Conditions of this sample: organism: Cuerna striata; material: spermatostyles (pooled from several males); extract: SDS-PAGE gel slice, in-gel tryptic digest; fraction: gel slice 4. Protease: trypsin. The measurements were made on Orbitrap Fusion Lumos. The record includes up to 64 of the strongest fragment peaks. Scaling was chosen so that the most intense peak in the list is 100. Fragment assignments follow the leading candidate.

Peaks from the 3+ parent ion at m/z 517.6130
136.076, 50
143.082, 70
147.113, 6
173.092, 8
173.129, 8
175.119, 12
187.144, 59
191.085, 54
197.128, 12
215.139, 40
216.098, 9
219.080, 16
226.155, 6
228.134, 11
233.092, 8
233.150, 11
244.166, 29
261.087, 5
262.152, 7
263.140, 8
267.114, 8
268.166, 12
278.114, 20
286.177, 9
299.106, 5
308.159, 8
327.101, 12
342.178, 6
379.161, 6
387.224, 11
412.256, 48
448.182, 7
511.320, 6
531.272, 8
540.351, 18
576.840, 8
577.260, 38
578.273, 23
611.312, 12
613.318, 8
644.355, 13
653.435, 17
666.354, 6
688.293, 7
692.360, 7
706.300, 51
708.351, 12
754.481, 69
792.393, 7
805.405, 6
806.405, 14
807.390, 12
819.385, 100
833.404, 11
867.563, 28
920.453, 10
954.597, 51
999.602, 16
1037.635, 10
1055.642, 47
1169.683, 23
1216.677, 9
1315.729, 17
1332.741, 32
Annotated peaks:
| m/z | ion |
|---|---|
| 136.076 | imm Y |
| 147.113 | y1 |
| 187.144 | internal IT-CO |
| 191.085 | a2 |
| 197.128 | internal IT-H2O |
| 215.139 | internal IT |
| 216.098 | internal NT |
| 219.080 | b2 |
| 226.155 | y2-H2O |
| 244.166 | y2 |
| 278.114 | internal YN |
| 379.161 | internal YNT |
| 412.256 | y4 |
| 540.351 | y5 |
| 576.840 | y11-NH3++ |
| 653.435 | y6 |
| 754.481 | y7 |
| 867.563 | y8 |
| 954.597 | y9 |
| 1037.635 | y10-H2O |
| 1055.642 | y10 |
| 1169.683 | y11 |
| 1315.729 | y12-NH3 |
| 1332.741 | y12 |
Candidate sequences:
* SMYNTSITLKPAPK (near certain)
PTMs: none | Calculated monoisotopic mass: 1549.8174 Da | Matched intensity: 53% | Cleavages seen: 11 of 13 | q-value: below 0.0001 | Source protein: 3-hydroxyacyl-CoA dehydrogenase NAD binding domain-containing protein (g.22256, A0A1B6EMD7) | Measured neutral mass: 1549.817 Da | Order not fixed by the main ion series: S1-M2, P11-A12